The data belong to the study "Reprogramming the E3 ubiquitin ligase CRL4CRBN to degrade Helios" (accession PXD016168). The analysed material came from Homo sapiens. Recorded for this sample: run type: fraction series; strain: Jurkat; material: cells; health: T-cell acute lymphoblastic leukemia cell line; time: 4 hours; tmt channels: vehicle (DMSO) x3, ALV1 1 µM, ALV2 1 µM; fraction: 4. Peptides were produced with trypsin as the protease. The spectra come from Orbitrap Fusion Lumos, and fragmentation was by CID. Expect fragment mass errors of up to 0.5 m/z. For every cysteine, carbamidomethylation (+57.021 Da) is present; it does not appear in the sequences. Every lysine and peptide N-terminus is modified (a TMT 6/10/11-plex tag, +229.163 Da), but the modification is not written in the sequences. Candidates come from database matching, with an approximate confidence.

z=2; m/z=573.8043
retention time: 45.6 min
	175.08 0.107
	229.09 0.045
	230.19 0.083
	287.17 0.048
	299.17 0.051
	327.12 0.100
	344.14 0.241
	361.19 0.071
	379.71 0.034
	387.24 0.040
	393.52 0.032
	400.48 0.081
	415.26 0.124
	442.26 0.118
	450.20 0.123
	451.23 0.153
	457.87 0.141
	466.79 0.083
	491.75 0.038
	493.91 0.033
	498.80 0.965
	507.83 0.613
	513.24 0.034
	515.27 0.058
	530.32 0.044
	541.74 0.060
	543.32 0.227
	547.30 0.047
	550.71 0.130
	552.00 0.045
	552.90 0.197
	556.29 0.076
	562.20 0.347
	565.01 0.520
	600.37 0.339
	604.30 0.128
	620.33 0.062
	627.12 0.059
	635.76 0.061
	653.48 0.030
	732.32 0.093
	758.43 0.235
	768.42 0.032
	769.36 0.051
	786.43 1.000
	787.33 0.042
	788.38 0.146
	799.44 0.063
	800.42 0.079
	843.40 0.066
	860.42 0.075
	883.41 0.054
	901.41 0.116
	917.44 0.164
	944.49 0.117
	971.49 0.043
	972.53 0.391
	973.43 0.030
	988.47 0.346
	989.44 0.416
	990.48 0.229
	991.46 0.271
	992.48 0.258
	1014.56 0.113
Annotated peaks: 175.08 is y1 +R, 361.19 is y2 +W, 547.30 is y3 +W, 604.30 is y4 +G, 732.32 is y5 +Q, 860.42 is y6 +Q, 287.17 is b1 +G, 415.26 is b2 +Q, 543.32 is b3 +Q, 600.37 is b4 +G, 786.43 is b5 +W, 972.53 is b6 +W, 344.14 is y2-NH3, 530.32 is y3-NH3, 843.40 is y6-NH3, 768.42 is b5-H2O, 769.36 is b5-NH3, 387.24 is a2, 515.27 is a3, 758.43 is a5, 944.49 is a6, 565.01 is precursor-H2O++, 787.33 is b5 isotope, 973.43 is b6 isotope
Likeliest peptide: GQQGWWR (almost certain)
Molecular formula: C50[13C]4H76N15[15N]O12
Calculated mass: 1145.5933 Da
Error: +0.6 ppm
Explained intensity: 40%
Cleavages seen: 6 of 6
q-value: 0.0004
Precursor neutral mass: 1145.594 Da